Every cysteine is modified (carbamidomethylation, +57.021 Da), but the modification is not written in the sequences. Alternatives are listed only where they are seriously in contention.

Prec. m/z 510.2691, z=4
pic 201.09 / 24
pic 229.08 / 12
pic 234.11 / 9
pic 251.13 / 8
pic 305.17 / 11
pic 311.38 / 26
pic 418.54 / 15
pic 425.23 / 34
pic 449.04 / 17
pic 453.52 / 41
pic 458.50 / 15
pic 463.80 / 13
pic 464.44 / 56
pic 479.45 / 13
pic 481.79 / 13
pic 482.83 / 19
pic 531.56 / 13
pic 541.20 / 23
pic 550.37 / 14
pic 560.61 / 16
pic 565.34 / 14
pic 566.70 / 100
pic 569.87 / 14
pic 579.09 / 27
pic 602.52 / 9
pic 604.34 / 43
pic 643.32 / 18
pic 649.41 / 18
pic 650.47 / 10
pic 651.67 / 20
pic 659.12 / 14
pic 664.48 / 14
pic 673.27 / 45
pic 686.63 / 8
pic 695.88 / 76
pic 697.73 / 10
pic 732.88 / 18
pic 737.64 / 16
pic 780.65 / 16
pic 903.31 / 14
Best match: DLLHAVPSMRSHEFIAKS
Estimated probability: 0.99
Modifications: none; Molecular formula: C90H144N26O26S; Monoisotopic mass: 2037.0466 Da; Intensity explained: 47%; Species: Schizosaccharomyces pombe; Measured neutral mass: 2037.047 Da; Stretches of unproven order: D1-L2, P7-M9, R10-H12, K17-S18
What each peak is: 566.70 [y15³⁺], 673.27 [b12²⁺], 604.34 [b11²⁺ or y16³⁺], 201.09 [a2], 541.20 [b14³⁺], 482.83 [b9²⁺], 649.41 [b6], 780.65 [y14²⁺], 737.64 [b13²⁺], 418.54 [y4], 565.34 [y5], 550.37 [b5], 903.31 [b16²⁺], 479.45 [b4], 229.08 [b2], 305.17 [y3], 650.47 [b6+i], 234.11 [y2], 602.52 [b16³⁺]

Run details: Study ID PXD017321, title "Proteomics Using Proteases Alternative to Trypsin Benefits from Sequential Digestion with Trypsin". Derived from Schizosaccharomyces pombe OY26. Recorded for this sample: strain: oy26; material: whole cell lysate; extract: in-gel digest with AspN. Protein digestion was performed with Asp-N. Mass spectrometer LTQ Orbitrap Elite, fragmentation CID. Fragment masses are of low resolution, good to about 0.5 m/z.